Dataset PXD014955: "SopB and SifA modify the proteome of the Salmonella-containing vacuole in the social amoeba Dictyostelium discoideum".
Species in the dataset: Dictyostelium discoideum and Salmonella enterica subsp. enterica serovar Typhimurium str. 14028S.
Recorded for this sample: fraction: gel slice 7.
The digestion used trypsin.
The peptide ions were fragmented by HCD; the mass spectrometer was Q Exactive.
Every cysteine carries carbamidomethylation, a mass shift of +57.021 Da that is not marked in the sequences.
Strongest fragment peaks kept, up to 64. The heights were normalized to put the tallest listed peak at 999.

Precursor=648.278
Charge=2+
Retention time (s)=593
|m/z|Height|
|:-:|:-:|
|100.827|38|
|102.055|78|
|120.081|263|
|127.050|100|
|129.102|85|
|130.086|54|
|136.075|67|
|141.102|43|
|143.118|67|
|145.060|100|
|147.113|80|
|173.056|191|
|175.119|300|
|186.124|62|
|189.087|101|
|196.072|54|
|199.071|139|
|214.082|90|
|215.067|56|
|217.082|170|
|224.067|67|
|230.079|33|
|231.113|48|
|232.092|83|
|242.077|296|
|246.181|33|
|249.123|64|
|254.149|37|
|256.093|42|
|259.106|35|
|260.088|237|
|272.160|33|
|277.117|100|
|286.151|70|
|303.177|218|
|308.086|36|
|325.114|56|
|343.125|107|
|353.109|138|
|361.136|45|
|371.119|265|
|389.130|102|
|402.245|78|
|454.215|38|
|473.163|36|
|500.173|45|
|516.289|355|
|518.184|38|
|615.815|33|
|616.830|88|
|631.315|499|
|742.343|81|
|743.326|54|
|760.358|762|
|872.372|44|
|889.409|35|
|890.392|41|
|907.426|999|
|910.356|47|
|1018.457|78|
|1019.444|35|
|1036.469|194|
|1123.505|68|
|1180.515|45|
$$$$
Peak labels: y7 = 907.43; y6 = 760.36; y5 = 631.32; y4 = 516.29; y1 = 175.12; b3-H2O = 242.08; b4-H2O = 371.12; F immonium = 120.08; b3 = 260.09; y2 = 303.18; y8 = 1036.47; b2 = 173.06; internal-SE = 217.08; internal-SE-H2O = 199.07; b4 = 389.13; internal-SE-CO = 189.09; a2 = 145.06; internal-EF = 277.12; a3 = 232.09; y6-H2O = 742.34; E immonium = 102.06; y3 = 402.25; y8-H2O = 1018.46; y2-NH3 = 286.15; y9 = 1123.51; internal-EF-CO = 249.12; y6-NH3 = 743.33; y10 = 1180.52; a4 = 361.14; y7-NH3 = 890.39; y7^2 = 454.22; b5-H2O = 518.18; internal-EF-H2O = 259.11; y7-H2O = 889.41; y8-NH3 = 1019.44
Proposed peptide: DGSEFEDNVQR
Confidence in the match: 99%
PTMs: none; Calculated monoisotopic mass: 1294.5426 Da; Bond coverage: 10 of 10; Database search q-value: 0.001; Neutral mass: 1294.541 Da